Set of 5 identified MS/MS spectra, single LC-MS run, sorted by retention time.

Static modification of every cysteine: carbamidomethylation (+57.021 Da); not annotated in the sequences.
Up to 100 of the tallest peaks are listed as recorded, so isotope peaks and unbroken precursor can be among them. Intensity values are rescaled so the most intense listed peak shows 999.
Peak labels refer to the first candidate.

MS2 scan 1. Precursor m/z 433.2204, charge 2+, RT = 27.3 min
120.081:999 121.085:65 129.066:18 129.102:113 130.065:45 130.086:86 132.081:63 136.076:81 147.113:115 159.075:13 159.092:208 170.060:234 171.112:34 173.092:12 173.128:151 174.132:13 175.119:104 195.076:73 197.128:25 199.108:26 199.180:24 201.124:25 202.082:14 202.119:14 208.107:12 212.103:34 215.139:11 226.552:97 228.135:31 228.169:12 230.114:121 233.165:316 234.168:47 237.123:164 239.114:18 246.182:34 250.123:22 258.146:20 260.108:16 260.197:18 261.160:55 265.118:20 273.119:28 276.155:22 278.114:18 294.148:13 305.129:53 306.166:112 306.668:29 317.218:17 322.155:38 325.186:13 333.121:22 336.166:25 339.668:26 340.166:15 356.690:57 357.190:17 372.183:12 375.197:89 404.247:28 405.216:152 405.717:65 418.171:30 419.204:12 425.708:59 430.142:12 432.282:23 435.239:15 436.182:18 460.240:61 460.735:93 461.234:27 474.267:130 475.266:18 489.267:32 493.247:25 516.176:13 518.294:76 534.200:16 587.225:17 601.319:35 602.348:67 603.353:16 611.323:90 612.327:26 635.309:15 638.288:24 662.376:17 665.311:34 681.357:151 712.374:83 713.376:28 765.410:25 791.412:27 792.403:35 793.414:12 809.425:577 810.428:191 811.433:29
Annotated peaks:
* 129.10 = y1-H2O
* 130.09 = y1-NH3
* 147.11 = y1
* 173.13 = a2
* 174.13 = a2 13C
* 201.12 = b2
* 294.15 = y2
* 601.32 = y5-CH4SO
* 665.31 = y5
Suggested sequence: SLEELM(ox)K
Match confidence: 0.85
Molecular formula: C36H64N8O14S; Mass error: -0.0 ppm; Matched intensity: 9%; Source protein: Ferredoxin (Ferpe_1120, H9UCH8); Neutral mass: 864.426 Da
Likely co-fragmented peptide: FLTQPTHVAER [z=3] - y1 175.12, b2 261.16, y3 375.20, y4 474.27, y5 611.32, y6 712.37, y7 809.43

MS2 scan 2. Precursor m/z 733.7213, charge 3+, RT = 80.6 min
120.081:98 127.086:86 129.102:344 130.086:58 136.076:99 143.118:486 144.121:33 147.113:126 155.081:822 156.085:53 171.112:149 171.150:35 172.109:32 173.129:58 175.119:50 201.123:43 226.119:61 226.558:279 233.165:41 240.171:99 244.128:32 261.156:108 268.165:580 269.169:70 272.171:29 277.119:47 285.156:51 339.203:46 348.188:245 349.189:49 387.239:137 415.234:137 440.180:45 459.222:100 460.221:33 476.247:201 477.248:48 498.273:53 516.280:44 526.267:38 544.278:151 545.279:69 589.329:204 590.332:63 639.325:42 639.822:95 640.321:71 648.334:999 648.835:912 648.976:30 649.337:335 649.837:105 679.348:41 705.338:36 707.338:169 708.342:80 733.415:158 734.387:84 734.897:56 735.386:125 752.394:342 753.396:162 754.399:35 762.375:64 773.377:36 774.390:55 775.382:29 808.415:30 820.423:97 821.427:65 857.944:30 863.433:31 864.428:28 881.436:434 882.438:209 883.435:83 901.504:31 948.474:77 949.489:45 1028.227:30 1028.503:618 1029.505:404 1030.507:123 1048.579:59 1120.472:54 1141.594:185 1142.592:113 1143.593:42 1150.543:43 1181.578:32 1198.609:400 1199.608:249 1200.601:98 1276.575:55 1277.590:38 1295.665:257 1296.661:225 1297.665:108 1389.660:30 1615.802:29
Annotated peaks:
* 129.10 = y1-H2O
* 130.09 = y1-NH3
* 147.11 = y1
* 173.13 = a2
* 201.12 = b2
* 808.42 = y15^2+
* 857.94 = y16^2+
* 1120.47 = y10
* 1276.58 = y12
* 1389.66 = y13
* 1615.80 = y15
Suggested sequence: ISNGLVILLGVGKDDNEEDAK
Match confidence: 0.90
Molecular formula: C94H159N25O35; Mass error: -0.4 ppm; Matched intensity: 6%; Source protein: D-aminoacyl-tRNA deacylase (dtd, H9UD46); Neutral mass: 2198.142 Da
Likely co-fragmented peptide: AVPGLFEYIQSNK [z=2] - b2 171.11, y2 261.16, b3 268.17, y3 348.19, y4 476.25, y5 589.33, y6 752.39, y7 881.44, y8 1028.50, y9 1141.59, y10 1198.61, y11 1295.67

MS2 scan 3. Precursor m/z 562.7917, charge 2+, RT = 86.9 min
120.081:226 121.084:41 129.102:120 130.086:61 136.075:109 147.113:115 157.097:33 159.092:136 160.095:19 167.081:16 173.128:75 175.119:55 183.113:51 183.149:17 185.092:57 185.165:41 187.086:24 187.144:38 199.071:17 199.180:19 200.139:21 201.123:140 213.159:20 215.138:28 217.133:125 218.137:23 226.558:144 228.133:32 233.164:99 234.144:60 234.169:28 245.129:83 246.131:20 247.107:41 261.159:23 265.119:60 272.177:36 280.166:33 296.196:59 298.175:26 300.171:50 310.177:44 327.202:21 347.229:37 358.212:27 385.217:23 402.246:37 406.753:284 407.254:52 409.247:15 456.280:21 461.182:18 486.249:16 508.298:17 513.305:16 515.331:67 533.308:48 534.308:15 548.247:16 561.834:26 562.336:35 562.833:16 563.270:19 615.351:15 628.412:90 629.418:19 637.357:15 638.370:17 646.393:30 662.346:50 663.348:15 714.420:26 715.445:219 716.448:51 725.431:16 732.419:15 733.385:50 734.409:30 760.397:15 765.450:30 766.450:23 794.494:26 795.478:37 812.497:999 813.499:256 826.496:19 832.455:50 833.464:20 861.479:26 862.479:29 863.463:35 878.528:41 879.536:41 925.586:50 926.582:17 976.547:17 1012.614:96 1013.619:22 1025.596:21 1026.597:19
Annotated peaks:
* 129.10 = y1-H2O
* 130.09 = y1-NH3
* 136.08 = immonium Y
* 147.11 = y1
* 159.09 = immonium W
* 160.10 = immonium W 13C
* 234.14 = y2
* 265.12 = a2
* 347.23 = y3
* 461.18 = b3-H2O
* 533.31 = y4
* 534.31 = y4 13C
* 646.39 = y5
Suggested sequence: EYWLWISK
Match confidence: 0.90
Molecular formula: C57H77N11O13; Mass error: -1.2 ppm; Matched intensity: 14%; Source protein: Anaerobic ribonucleoside-triphosphate reductase (Ferpe_1491, H9UDG7); Neutral mass: 1123.569 Da
Likely co-fragmented peptide: ISIPSLINLR [z=2] - y1 175.12, b2 201.12, y3 402.25, y4 515.33, y5 628.41, y6 715.45, y7 812.50, y8 925.59, y9 1012.61

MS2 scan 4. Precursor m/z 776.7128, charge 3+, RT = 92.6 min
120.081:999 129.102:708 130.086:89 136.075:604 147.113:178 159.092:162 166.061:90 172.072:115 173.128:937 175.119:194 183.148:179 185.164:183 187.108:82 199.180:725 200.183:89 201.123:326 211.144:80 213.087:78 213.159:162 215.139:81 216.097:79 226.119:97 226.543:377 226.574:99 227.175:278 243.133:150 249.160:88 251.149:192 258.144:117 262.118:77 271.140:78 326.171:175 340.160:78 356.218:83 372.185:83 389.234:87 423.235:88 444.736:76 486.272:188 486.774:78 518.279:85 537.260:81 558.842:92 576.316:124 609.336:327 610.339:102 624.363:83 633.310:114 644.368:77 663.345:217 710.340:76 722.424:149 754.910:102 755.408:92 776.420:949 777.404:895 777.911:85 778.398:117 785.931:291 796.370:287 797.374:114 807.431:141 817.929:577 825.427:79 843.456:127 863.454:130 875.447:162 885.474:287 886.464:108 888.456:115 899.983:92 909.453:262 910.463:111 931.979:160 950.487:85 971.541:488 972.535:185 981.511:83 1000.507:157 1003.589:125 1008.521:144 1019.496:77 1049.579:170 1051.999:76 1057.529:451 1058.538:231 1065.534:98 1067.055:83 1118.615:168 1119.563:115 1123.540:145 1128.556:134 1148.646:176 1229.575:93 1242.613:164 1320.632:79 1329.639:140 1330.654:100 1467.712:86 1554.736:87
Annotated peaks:
* 129.10 = y1-H2O
* 130.09 = y1-NH3
* 136.08 = immonium Y
* 147.11 = y1
* 159.09 = immonium W
* 199.18 = a2
* 200.18 = a2 13C
* 227.18 = b2
* 258.14 = y2-H2O
* 356.22 = b3
* 372.19 = internal-KEN
* 389.23 = y3
* 518.28 = y4
* 633.31 = y5
* 710.34 = b11^2+
* 796.37 = y6
* 797.37 = y6 13C
* 909.45 = y7
* 910.46 = y7 13C
* 1008.52 = y8
* 1019.50 = b8
* 1123.54 = y9
Suggested sequence: LLEEYKENWDVLYDELEK
Match confidence: 0.99
Molecular formula: C107H158N22O36; Mass error: -1.9 ppm; Matched intensity: 24%; Source protein: Type I restriction enzyme endonuclease subunit (Ferpe_0555, H9UAZ7); Neutral mass: 2327.117 Da

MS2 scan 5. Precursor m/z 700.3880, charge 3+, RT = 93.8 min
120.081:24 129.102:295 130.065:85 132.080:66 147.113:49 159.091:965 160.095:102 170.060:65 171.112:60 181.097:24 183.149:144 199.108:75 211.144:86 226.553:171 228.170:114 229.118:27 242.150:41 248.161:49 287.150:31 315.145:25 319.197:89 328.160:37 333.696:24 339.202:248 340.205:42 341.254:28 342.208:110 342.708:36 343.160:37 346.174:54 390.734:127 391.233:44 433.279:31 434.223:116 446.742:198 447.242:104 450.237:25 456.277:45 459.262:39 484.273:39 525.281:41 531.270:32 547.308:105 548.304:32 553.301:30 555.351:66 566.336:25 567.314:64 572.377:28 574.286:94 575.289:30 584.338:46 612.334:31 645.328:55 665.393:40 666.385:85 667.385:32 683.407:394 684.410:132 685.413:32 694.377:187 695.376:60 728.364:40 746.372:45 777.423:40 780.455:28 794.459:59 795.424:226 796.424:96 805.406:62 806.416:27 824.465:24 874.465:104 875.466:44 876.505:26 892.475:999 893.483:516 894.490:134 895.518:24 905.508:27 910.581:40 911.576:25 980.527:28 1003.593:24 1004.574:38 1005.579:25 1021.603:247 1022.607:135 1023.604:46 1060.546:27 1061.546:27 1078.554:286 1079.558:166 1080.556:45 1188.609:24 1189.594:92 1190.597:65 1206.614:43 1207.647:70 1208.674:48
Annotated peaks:
* 120.08 = immonium F
* 129.10 = y1-H2O
* 147.11 = y1
* 159.09 = immonium W
* 160.10 = immonium W 13C
* 171.11 = internal-PT-CO
* 181.10 = internal-PT-H2O
* 199.11 = internal-PT
* 211.14 = b2-NH3
* 228.17 = b2
* 229.12 = internal-ID
* 242.15 = internal-LQ
* 248.16 = y2
* 287.15 = internal-QW-CO
* 315.15 = internal-QW
* 319.20 = y3
* 333.70 = b6-NH3^2+
* 339.20 = internal-QPL
* 340.21 = internal-QPL 13C
* 341.25 = b3
* 342.21 = b6^2+
* 342.71 = b6^2+ 13C
* 343.16 = internal-DVQ
* 346.17 = internal-PTF
* 390.73 = b7^2+
* 391.23 = b7^2+ 13C
* 434.22 = y4
* 446.74 = y8^2+
* 447.24 = y8^2+ 13C
* 456.28 = b4
* 459.26 = internal-PTFL
* 525.28 = internal-PLQW
* 531.27 = y9-NH3^2+
* 547.31 = y5
* 555.35 = b5
* 574.29 = internal-PTFLD
* 575.29 = internal-PTFLD 13C
* 645.33 = internal-PTFLDA
* 665.39 = b6-H2O
* 666.39 = b6-NH3
* 667.39 = b6-NH3 13C
* 683.41 = b6
* 684.41 = b6 13C
* 685.41 = b6 13C2
* 694.38 = y6
* 695.38 = y6 13C
* 780.46 = b7
* 795.42 = y7
* 796.42 = y7 13C
* 824.47 = b14-H2O^2+
* 874.47 = y8-H2O
* 875.47 = y8-H2O 13C
* 892.48 = y8
* 893.48 = y8 13C
* 894.49 = y8 13C2
* 1003.59 = b9-H2O
* 1004.57 = b9-NH3
* 1005.58 = b9-NH3 13C
* 1021.60 = b9
* 1022.61 = b9 13C
* 1023.60 = b9 13C2
* 1060.55 = y9-H2O
* 1061.55 = y9-H2O 13C
* 1078.55 = y9
* 1079.56 = y9 13C
* 1080.56 = y9 13C2
* 1188.61 = y10-H2O
* 1189.59 = y10-NH3
* 1190.60 = y10-NH3 13C
* 1206.61 = y10
Suggested sequence: VKIDVQPLQWPTFLDATK
Match confidence: 0.99
Molecular formula: C99H155N23O27; Mass error: -2.0 ppm; Matched intensity: 85%; Source protein: ABC-type dipeptide transport system, periplasmic component (Ferpe_0761, H9UBI5); Neutral mass: 2098.142 Da

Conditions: Organism of origin: Fervidobacterium pennivorans DSM 9078. Sample details: strain: DSM 9078; genome: CP003260. Digested with trypsin. The instrument was Orbitrap Exploris 480.